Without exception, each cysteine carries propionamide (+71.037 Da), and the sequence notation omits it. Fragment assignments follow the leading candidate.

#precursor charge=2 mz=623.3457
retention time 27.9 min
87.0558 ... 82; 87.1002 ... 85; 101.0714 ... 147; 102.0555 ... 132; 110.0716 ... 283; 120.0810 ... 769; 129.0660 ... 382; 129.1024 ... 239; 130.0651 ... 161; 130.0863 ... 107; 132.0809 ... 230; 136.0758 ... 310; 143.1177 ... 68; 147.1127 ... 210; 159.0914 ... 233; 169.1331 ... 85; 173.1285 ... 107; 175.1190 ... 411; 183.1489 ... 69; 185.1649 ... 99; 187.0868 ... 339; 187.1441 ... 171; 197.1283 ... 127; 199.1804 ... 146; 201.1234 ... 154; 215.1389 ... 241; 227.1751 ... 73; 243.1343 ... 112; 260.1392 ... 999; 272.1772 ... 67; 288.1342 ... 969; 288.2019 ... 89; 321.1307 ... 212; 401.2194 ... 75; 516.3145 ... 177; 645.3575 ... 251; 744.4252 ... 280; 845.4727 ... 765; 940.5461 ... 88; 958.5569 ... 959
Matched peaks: {"y1": 175.12, "y2": 288.20, "y6": 845.47, "y7": 958.56, "b2": 288.13, "b3": 401.22, "y7-H2O": 940.55, "a2": 260.14, "Imm-N": 87.06, "Imm-W": 159.09}
Shortlist:
1. TWLRTNWLR (fair, 80%)
2. TWLTRNWLR (speculative, 5%)
Two adjacent residues could be the other way round.

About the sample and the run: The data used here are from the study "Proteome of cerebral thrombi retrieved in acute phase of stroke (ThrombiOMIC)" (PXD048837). Source species: Homo sapiens. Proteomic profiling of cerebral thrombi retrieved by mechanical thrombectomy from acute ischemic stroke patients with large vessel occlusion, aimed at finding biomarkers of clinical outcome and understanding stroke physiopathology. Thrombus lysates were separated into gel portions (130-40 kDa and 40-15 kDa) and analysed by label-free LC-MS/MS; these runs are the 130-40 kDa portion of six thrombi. Experimental condition: material: cerebral thrombus; clinical group: acute ischemic stroke with large vessel occlusion; treatment: mechanical thrombectomy; extract: gel portion 130-40 kDa, in-gel tryptic digest. For digestion, trypsin was used. Mass spectrometer: Q Exactive. Fragmentation method: HCD.